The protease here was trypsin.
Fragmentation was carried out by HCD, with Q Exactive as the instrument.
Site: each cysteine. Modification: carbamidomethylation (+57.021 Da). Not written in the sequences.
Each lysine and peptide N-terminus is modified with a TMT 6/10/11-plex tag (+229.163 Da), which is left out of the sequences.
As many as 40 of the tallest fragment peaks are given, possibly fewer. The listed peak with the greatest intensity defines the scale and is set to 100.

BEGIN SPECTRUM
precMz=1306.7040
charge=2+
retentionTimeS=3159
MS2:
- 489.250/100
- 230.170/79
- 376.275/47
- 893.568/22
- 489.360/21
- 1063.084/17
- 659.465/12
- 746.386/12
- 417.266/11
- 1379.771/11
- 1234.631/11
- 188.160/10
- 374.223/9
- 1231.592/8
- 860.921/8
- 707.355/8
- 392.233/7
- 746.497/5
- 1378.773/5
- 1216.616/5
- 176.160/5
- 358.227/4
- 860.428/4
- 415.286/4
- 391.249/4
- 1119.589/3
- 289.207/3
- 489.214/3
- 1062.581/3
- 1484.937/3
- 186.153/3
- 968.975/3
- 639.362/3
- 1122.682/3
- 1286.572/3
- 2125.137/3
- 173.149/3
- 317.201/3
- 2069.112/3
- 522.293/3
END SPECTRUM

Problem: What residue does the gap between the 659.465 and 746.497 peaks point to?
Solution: The spacing comes out at 87.032. That corresponds to serine (S), residue mass 87.032.

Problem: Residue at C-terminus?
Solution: Lysine (K)

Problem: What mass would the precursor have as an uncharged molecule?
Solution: By the relation M = (m/z − 1.00728) × 2, M is 2611.393 Da.

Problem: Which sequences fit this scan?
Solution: SGDGKSEDAGELDFSGLLK
Confidence in the match: 0.99

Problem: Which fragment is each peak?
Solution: y1 = 376.275; y2 = 489.360; y4 = 659.465; y5 = 746.497; y6 = 893.568; y11 = 1378.773; y16++ = 1062.581; b1 = 317.201; b2 = 374.223; b3 = 489.250; b8 = 1234.631; b13++ = 860.428; b8-H2O = 1216.616; a1 = 289.207; int. GK = 415.286; cleaved tag = 230.170

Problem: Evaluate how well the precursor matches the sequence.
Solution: Expected m/z 1306.7048; deviation -0.6 ppm.